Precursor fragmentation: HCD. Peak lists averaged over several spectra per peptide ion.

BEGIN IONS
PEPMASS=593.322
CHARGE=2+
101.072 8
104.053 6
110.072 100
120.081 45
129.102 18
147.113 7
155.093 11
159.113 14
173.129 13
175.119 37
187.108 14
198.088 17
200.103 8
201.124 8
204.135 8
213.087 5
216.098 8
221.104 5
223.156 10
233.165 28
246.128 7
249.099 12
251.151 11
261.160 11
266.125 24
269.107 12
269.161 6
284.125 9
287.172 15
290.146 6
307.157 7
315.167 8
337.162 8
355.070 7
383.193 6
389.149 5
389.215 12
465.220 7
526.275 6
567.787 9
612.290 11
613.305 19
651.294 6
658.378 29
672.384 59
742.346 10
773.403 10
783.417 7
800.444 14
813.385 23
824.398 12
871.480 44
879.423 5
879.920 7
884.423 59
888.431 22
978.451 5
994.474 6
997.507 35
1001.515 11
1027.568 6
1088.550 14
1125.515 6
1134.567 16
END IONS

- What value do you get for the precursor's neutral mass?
  It is 1184.629 Da, since (m/z − 1.00728) × 2 gives that value.

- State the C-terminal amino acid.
  R, that is, arginine.

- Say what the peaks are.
  175.119  y1 +R
672.384  y5
800.444  y6 +Q
871.480  y7 +A
1027.568  y9 +GV
216.098  b3 +ASG
315.167  b4 +V
783.417  y6-NH3
198.088  b3-H2O
287.172  a4
101.072  imm(Q)

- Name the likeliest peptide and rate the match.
  ASGVAQPTIWR [firm, 99%]

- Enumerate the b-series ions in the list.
  b3 and b4.

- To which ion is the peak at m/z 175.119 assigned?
  The ion y1 gives the peak at m/z 175.119; it corresponds to the last residue (R), charge 1+.